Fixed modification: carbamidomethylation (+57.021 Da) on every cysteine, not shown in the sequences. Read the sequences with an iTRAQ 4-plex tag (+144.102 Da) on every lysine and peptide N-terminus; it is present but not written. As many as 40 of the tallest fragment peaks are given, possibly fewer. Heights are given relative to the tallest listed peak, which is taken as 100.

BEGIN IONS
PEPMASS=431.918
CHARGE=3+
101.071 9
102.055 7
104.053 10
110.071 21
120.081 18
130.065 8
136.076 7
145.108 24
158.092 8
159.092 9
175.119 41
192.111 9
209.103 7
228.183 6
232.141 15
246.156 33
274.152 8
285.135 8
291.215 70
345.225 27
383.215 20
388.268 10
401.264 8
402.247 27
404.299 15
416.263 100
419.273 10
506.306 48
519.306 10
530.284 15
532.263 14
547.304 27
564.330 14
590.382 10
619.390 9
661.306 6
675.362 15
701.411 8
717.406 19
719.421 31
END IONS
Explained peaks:
* 291.215 = y1
* 419.273 = y2
* 506.306 = y3
* 619.390 = y4
* 246.156 = b1
* 345.225 = b2
* 416.263 = b3
* 547.304 = b4
* 675.362 = b5
* 401.264 = y2-H2O
* 402.247 = y2-NH3
* 388.268 = a3
* 519.306 = a4
* 101.071 = imm. Q
* 104.053 = imm. M
* 145.108 = whole tag
Peptide: TVAMQISQK (prob. 0.99)
Modified residues: only the fixed ones; Elemental formula: C50[13C]6H100N14[15N]2O16S; Theoretical neutral mass: 1292.7366 Da; Share of listed intensity explained: 57%; Bond coverage: 8 of 8; Protein: Aldehyde dehydrogenase, cytosolic 1 (Aldh1a7, O35945); Residues: 491-499; Species: Mus musculus; Measured neutral mass: 1292.732 Da; Order taken from the database: none

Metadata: Sampled organism(s): Mus musculus. Experimental condition: material: sperm; itraq mix: Cmtm4 knockout and wild type. enzyme=trypsin. The instrument was Q Exactive.